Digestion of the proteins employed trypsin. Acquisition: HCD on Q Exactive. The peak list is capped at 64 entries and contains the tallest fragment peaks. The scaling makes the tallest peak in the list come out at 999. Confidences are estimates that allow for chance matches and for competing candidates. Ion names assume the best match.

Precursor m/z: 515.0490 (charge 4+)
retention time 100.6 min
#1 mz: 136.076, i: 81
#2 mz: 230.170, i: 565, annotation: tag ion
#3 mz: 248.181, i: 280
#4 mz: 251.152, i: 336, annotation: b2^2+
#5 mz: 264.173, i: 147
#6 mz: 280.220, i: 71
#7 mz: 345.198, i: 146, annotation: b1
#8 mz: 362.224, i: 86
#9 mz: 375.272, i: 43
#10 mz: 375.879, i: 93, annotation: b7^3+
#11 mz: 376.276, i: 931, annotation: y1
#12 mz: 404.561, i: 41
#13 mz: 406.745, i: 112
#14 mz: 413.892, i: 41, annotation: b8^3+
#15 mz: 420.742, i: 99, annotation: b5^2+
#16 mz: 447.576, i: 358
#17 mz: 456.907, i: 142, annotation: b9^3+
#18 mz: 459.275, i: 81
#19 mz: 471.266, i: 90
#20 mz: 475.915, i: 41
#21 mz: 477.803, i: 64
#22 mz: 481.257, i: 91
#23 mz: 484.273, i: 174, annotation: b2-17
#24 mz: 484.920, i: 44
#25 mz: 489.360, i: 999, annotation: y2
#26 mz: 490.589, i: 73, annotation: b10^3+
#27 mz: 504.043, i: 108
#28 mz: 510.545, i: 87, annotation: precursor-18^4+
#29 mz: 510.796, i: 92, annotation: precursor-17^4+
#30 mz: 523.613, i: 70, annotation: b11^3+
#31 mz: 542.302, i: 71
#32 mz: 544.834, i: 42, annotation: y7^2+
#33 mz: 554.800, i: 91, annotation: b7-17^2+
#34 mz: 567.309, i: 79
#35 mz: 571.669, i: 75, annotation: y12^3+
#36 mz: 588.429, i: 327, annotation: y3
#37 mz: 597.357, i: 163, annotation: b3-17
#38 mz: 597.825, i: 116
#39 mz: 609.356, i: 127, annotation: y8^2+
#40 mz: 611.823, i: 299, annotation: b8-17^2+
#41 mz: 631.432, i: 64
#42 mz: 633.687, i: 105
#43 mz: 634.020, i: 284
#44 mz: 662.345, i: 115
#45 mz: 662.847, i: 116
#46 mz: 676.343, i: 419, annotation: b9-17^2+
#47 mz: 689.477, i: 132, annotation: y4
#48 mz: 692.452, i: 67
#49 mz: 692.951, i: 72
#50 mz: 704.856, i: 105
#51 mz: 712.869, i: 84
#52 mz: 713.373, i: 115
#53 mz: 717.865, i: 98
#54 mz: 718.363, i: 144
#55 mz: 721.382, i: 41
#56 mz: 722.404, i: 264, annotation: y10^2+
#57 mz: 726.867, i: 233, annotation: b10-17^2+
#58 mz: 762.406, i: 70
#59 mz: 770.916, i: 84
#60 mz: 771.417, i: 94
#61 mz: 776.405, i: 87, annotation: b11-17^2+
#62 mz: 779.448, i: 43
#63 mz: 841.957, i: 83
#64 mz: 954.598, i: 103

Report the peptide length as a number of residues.
13 amino acid residues.

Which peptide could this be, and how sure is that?
[TMT6plex]-DRIPEERNETVLK[TMT6plex] (prob. 99%)

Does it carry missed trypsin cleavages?
2 altogether: after R2 and R7.

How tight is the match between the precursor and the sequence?
A theoretical m/z of 515.0493 puts the error at -0.7 ppm.

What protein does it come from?
Exocyst complex component 6 (EXOC6, Q8TAG9), residues 249 to 261.